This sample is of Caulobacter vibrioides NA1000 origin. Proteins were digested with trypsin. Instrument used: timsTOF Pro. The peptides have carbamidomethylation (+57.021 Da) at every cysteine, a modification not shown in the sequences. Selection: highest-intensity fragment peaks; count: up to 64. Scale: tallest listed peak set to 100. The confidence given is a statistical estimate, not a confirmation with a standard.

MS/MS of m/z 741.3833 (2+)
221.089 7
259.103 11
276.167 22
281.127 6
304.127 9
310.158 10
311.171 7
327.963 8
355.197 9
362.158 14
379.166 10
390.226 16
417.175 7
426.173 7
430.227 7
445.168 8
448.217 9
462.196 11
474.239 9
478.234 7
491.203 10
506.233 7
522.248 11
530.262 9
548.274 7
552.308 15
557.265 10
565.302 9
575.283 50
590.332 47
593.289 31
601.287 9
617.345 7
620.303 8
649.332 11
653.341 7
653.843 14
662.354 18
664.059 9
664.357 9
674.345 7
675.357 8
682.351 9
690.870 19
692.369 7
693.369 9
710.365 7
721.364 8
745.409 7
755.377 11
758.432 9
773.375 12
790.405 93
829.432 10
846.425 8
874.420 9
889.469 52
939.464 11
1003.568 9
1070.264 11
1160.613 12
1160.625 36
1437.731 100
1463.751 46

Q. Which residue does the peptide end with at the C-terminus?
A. Arginine, R.

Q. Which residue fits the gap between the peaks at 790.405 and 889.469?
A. Taking the difference yields 99.064, in agreement with valine (V), residue mass 99.068.

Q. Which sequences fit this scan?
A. TGYGTLVAEGKETR [very strong]

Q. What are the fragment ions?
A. 276.167 y2+; 590.332 y5+; 790.405 y7+; 889.469 y8+; 552.308 y10++; 1160.625 y11+; 662.354 y12++; 690.870 y13++; 379.166 b4+; 593.289 b6+; 692.369 b7+; 773.375 y7-NH3+; 653.341 y12-H2O++; 653.843 y12-NH3++; 682.351 y13-NH3++; 304.127 b3-H2O+; 462.196 b5-H2O+; 575.283 b6-H2O+; 674.345 b7-H2O+; 874.420 b9-H2O+; 565.302 a6+

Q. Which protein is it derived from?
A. Succinyl-CoA:3-ketoacid-coenzyme A transferase subunit A (CCNA_00206, A0A0H3C5D7), residues 123 to 136.

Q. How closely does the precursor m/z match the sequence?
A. Calculated m/z 741.3834 implies an error of -0.1 ppm.